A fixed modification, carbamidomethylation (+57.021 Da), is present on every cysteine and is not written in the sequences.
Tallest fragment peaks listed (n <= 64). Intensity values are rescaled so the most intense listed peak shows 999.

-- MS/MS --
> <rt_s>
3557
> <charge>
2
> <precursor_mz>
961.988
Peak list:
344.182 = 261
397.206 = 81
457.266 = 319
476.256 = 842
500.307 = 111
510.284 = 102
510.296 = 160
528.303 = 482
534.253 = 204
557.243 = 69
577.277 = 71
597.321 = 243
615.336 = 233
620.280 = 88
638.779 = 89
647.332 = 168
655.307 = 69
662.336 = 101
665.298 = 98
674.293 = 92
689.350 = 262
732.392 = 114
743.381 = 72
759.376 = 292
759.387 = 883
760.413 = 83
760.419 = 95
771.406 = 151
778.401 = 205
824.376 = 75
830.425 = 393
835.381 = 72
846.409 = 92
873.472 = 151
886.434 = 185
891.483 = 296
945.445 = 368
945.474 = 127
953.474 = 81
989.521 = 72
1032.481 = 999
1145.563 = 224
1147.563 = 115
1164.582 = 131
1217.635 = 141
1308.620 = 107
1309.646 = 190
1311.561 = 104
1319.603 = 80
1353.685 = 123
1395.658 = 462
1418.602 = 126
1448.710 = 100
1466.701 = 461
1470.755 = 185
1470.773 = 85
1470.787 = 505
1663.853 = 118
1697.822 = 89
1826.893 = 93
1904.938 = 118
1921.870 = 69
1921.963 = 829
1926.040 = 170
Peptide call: TLELASYLSDAPWPMTK [firm]
Modifications: none; Elemental formula: C88H135N19O27S; Bonds covered: 11 of 16; Species: Chryseobacterium nematophagum; Precursor neutral mass: 1921.961 Da; Stretches of unproven order: T1-E3, P14-K17
Marked peaks: 344.182 (b3+); 457.266 (b4+); 476.256 (y4+); 500.307 (a5+); 510.296 (b5-H2O+); 528.303 (b5+); 597.321 (b6-H2O+); 615.336 (b6+); 662.336 (y5+); 759.387 (y6+); 778.401 (b7+); 830.425 (y7+); 846.409 (y15-NH3++); 873.472 (b8-H2O+); 891.483 (b8+); 945.445 (y8+); 953.474 (parent-NH3++); 1032.481 (y9+); 1145.563 (y10+); 1164.582 (b11+); 1308.620 (y11+); 1395.658 (y12+); 1466.701 (y13+)

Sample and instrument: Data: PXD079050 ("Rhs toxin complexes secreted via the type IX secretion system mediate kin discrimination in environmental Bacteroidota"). Source organism: Chryseobacterium nematophagum. Experimental condition: material: culture supernatant (secreted proteins); time: overnight culture; extract: TCA precipitation. The sample was digested using trypsin. Instrument of acquisition: timsTOF HT.